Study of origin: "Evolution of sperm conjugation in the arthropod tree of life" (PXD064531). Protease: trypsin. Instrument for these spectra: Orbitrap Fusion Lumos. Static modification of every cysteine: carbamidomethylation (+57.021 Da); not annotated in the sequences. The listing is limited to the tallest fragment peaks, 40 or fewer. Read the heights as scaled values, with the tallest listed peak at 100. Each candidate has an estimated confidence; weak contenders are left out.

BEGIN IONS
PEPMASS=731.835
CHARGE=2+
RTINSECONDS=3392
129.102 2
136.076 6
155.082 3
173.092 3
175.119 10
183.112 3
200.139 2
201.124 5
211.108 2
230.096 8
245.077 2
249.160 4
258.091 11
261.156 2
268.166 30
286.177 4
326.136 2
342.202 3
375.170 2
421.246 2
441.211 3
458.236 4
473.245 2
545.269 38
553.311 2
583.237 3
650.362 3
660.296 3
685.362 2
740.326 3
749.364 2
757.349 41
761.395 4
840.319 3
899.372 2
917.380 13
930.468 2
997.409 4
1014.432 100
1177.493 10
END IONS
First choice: ATLYPCPDSPADR (very strong, 99%)
PTMs: only the fixed ones; Chemical formula: C62H95N17O22S; Matched intensity: 85%; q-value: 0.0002; Neutral mass: 1461.655 Da; Residues the ladder does not order: A1-T2, P10-D12
Identified fragments: 136.076: Y immonium, 155.082: b2-H2O, 173.092: b2, 175.119: y1, 230.096: PC-CO internal, 258.091: PC internal, 268.166: b3-H2O, 286.177: b3, 441.211: y4-NH3, 458.236: y4, 545.269: y5, 583.237: PDSPAD internal, 660.296: y6, 740.326: y7-NH3, 757.349: y7, 899.372: y8-H2O, 917.380: y8, 997.409: y9-NH3, 1014.432: y9, 1177.493: y10